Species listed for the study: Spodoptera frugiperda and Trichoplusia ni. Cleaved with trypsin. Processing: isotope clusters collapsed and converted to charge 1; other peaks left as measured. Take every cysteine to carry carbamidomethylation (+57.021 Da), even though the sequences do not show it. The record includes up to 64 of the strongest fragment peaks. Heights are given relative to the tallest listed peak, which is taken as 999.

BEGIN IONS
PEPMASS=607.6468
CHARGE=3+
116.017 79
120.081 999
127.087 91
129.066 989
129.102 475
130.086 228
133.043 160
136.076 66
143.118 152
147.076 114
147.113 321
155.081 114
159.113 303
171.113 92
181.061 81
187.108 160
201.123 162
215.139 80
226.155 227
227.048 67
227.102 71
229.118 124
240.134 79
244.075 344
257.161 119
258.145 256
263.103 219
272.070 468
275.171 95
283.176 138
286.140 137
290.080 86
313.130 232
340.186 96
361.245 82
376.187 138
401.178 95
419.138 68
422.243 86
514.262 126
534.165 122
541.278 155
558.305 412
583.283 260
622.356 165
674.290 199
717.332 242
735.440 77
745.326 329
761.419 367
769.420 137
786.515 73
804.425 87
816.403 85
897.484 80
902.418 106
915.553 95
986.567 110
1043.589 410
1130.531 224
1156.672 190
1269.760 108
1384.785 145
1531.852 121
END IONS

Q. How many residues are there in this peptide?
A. It has 15 residues.

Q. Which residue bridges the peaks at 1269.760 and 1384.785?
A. Here the gap is 115.025, a match for aspartate (D) with its residue mass of 115.027.

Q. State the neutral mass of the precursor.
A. 1819.919 Da, from (m/z − 1.00728) × 3.

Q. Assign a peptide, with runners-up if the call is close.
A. ECFDLLGPKPELFQK
Est. probability: 99%

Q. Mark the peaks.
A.
147.113  y1
275.171  y2
422.243  y3
761.419  y6
986.567  y8
1043.589  y9
1156.672  y10
1269.760  y11
1384.785  y12
1531.852  y13
290.080  b2
129.102  y1-H2O
130.086  y1-NH3
257.161  y2-H2O
258.145  y2-NH3
272.070  b2-H2O
419.138  b3-H2O
534.165  b4-H2O
283.176  GPK internal
340.186  PEL internal
376.187  FDL internal
120.081  F immonium
133.043  C(cam) immonium